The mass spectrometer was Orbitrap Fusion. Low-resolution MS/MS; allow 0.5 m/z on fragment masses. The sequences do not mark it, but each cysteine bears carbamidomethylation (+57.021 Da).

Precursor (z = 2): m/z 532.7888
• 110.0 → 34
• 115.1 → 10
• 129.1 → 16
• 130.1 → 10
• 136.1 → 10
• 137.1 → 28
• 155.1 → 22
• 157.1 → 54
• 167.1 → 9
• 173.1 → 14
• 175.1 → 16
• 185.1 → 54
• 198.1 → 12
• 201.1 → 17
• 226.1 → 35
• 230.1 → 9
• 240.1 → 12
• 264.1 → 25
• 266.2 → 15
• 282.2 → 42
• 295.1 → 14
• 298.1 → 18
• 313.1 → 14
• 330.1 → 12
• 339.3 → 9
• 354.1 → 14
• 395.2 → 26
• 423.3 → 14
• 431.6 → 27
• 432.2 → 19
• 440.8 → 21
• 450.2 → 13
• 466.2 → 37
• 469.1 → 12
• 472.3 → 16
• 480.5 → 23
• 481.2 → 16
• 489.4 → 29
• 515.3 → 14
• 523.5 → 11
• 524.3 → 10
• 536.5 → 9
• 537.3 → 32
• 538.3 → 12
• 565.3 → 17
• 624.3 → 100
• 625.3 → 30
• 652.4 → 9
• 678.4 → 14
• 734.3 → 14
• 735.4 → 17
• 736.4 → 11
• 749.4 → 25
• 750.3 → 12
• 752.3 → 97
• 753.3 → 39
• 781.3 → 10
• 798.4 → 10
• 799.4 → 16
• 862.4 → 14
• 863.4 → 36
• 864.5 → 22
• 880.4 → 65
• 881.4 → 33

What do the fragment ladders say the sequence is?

At charge 2+, a precursor m/z of 532.7888 gives a neutral mass of 1063.563 Da.

y ladder as read from the C-terminus, with water plus a proton (19.018) as the base:
y 282.2: +263.2 = an unread stretch
y 395.2: +113.0 = L/I
y 466.2: +71.0 = A
y 537.3: +71.1 = A
y 624.3: +87.0 = S
y 752.3: +128.0 = K/Q
y 880.4: +128.1 = K/Q
Last y -> MH+ (whole peptide): 184.2 = a gap that could be A + L/I, or P + S

Sequence with mass gaps: <gap 184.2>(K/Q)(K/Q)SAAL<gap 263.2>. Read L as L or I.

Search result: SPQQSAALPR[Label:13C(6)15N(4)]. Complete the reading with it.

SP accounts for the 184.2 gap (calc. 184.085).
PR[Label:13C(6)15N(4)] accounts for the 263.2 gap (calc. 263.162).
The whole peptide comes to 1063.565 Da, against 1063.563 measured.

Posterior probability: 0.99
Peak assignments: 157.1 is a2, 167.1 is b2-H2O or y1-H2O, 185.1 is y1 or b2, 264.1 is y2-H2O, 282.2 is y2, 295.1 is b3-H2O, 313.1 is b3, 395.2 is y3, 440.8 is y8++, 466.2 is y4, 489.4 is y9++, 537.3 is y5, 538.3 is y5 iso1, 624.3 is y6, 625.3 is y6 iso1, 734.3 is y7-H2O, 735.4 is y7-NH3, 752.3 is y7, 753.3 is y7 iso1, 862.4 is b9-H2O or y8-H2O, 863.4 is b9-NH3 or y8-NH3, 880.4 is y8, 881.4 is y8 iso1